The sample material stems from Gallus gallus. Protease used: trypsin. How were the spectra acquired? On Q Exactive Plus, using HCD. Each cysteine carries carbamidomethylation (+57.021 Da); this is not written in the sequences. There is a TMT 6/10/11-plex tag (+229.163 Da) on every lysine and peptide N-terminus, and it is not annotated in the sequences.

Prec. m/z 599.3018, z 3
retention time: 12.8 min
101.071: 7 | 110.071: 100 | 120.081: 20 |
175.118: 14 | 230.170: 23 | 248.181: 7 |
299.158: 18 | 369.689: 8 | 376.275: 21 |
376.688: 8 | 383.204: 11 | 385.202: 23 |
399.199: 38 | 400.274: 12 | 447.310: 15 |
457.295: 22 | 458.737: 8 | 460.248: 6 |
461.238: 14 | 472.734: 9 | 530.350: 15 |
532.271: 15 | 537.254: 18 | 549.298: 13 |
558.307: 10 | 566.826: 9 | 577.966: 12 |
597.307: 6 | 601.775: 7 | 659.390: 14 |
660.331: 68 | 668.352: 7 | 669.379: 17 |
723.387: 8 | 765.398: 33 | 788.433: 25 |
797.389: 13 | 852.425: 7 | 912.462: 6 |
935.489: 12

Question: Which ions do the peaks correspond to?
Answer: 110.071: immonium H, 660.331: b4, 399.199: b5^2, 788.433: y5-CH4SO, 230.170: whole tag, 376.275: y1, 120.081: immonium F, 537.254: b7^2, 530.350: y3-CH4SO, 447.310: y2, 532.271: b3, 461.238: b2, 659.390: y4-CH4SO, 797.389: b5, 577.966: prec-CH4SO^3, 472.734: b6^2, 723.387: y4, 101.071: immonium Q, 601.775: b8^2, 852.425: y5

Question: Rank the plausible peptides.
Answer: ACAQHFEEM(ox)AK (confidence 0.99)

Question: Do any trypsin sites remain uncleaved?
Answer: None.

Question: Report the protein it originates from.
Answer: Sulfhydryl oxidase (QSOX2, A0A8V1AD29), residues 450 to 460.